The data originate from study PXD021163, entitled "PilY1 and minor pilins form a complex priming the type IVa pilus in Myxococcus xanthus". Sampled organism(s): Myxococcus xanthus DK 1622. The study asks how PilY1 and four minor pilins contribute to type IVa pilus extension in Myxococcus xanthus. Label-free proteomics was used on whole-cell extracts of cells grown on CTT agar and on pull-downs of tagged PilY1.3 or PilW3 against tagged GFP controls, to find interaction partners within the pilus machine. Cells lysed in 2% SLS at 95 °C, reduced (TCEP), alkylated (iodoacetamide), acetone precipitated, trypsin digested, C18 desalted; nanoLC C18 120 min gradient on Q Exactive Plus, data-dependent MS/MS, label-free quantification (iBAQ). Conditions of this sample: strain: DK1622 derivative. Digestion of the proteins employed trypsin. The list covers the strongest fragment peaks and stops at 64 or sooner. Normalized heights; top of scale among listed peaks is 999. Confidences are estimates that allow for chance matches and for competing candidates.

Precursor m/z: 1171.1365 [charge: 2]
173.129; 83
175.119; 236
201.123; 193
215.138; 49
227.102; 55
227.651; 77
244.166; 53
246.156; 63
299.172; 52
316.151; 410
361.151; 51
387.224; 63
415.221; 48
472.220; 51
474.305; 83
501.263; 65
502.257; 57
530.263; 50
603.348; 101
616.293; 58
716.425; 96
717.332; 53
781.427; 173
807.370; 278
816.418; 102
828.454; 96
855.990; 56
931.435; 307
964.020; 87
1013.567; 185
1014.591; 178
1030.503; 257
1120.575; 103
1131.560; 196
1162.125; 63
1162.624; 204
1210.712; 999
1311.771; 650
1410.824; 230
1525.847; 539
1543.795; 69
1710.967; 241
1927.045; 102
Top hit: TVDVSEGKDVTPVQAVLESLVR
Confidence in the match: very high
Precursor mass error: +2.0 ppm; Explained intensity: 81%; Cleavages seen: 14 of 21; Organism: Myxococcus xanthus; Precursor neutral mass: 2340.258 Da; Order taken from the database: T1-V2, G7-K8, P12-V13, Q14-V16, S19-V21
What each peak is:
mz,ion
173.129,a2
175.119,y1
201.123,b2
299.172,int VQA
316.151,b3
387.224,a4
415.221,b4
474.305,y4
502.257,b5
603.348,y5
716.425,y6
816.418,b8
855.990,y16++
931.435,b9
964.020,y18++
1013.567,y19++
1014.591,y9
1030.503,b10
1131.560,b11
1162.125,precursor-H2O++
1162.624,precursor-NH3++
1210.712,y11
1311.771,y12
1410.824,y13
1525.847,y14
1710.967,y16
1927.045,y18